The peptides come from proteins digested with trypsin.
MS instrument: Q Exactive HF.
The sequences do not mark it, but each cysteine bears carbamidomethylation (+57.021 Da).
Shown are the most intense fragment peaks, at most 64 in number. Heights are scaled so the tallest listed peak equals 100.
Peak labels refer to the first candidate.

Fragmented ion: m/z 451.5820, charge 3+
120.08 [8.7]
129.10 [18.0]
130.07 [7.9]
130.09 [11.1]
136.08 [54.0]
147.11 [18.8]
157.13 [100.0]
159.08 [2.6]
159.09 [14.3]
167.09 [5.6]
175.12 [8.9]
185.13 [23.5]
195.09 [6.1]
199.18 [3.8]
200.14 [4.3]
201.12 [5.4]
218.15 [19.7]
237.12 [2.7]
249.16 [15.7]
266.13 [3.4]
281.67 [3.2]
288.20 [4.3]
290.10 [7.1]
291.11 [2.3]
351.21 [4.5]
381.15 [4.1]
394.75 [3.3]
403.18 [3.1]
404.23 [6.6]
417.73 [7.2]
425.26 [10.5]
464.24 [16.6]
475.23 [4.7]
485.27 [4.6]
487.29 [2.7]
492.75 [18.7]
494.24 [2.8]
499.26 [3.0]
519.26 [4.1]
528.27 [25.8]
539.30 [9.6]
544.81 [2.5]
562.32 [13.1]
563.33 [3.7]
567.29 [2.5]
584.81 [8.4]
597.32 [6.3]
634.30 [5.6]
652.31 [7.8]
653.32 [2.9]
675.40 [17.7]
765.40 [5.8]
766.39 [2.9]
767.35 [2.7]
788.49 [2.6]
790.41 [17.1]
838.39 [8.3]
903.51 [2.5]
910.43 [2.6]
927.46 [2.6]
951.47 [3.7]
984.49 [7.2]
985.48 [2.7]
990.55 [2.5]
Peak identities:
y1 +K	147.11
y2 +A	218.15
y3 +W	404.23
y7	790.41
y8 +H	927.46
y8²⁺	464.24
y9 +G	984.49
y9²⁺	492.75
y10²⁺ +A	528.27
y11²⁺ +I	584.81
b2 +AI	185.13
b6	563.33
y1-H2O	129.10
y1-NH3	130.09
y2-H2O	200.14
y2-NH3	201.12
y8-NH3	910.43
y10-H2O²⁺	519.26
a2	157.13
internal GT	159.08
internal GH-CO	167.09
internal GH	195.09
internal AGH	266.13
internal AGHD	381.15
imm(W)	159.09
Leading candidate: AIIAGHDGTLWAK - high
PTMs: none
Calculated monoisotopic mass: 1351.7248 Da
Explained intensity: 57%
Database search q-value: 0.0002
Neutral mass: 1351.724 Da
Residues whose order the peaks leave open: A1-I2, D7-L10